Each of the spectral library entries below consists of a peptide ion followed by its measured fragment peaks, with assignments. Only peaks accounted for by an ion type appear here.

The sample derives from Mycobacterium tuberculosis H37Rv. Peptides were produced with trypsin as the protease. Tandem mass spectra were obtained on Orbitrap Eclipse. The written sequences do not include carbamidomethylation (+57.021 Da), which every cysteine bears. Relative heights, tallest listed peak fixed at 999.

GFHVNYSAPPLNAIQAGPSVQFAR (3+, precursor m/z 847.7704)
(120.081,105) imm F
(136.075,107) imm Y
(175.119,169) y_1
(242.149,89) internal-IQ
(325.187,72) internal-PLN
(342.156,102) b_3
(422.240,261) internal-PPLN
(441.222,87) b_4
(487.230,101) b_9^2
(493.277,235) internal-PPLNA
(521.286,93) y_4
(521.777,127) y_10-H2O^2
(535.754,104) b_10^2
(555.268,76) b_5
(640.316,83) b_12-H2O^2
(649.315,128) b_12^2
(675.835,110) b_13-H2O^2
(676.323,103) b_13-NH3^2
(684.840,438) b_13^2
(718.336,99) b_6
(804.437,604) y_7
(833.453,165) y_16^2
(858.389,298) b_8-H2O
(861.458,999) y_8
(876.404,519) b_8
(932.497,732) y_9
(973.459,107) b_9
(1043.527,210) y_10-NH3
(1060.552,806) y_10
(1173.634,182) y_11
(1183.583,122) b_11
(1368.673,115) b_13
Assignment confidence: near certain

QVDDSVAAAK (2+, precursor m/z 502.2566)
(129.102,451) y_1-H2O
(130.087,130) y_1-NH3
(147.113,329) y_1
(200.139,480) a_2
(210.122,132) b_2-H2O
(211.109,187) b_2-NH3
(218.151,379) y_2
(289.188,352) y_3
(360.225,558) y_4
(459.291,225) y_5
(493.252,805) parent-H2O^2
(527.215,176) b_5-H2O
(528.197,122) b_5-NH3
(546.329,434) y_6
(661.352,355) y_7
(697.317,402) b_7-H2O
(698.309,138) b_7-NH3
(758.364,154) y_8-H2O
(768.356,206) b_8-H2O
(776.381,999) y_8
Assignment confidence: near certain

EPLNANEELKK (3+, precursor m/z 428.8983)
(129.102,999) y_1-H2O
(130.086,345) y_1-NH3
(147.113,409) y_1
(199.108,143) a_2
(209.092,965) b_2-H2O
(275.208,415) y_2
(314.685,154) y_5-H2O^2
(325.188,149) internal-PLN
(373.137,198) internal-NEE
(388.293,363) y_3
(416.234,206) y_7^2
(464.741,144) y_8-NH3^2
(473.253,225) y_8^2
(499.324,189) y_4-H2O
(517.337,336) y_4
(628.367,312) y_5-H2O
(646.380,444) y_5
(743.403,587) y_6-NH3
(760.421,528) y_6
(831.458,459) y_7
(928.482,162) y_8-NH3
(945.503,232) y_8
Assignment confidence: near certain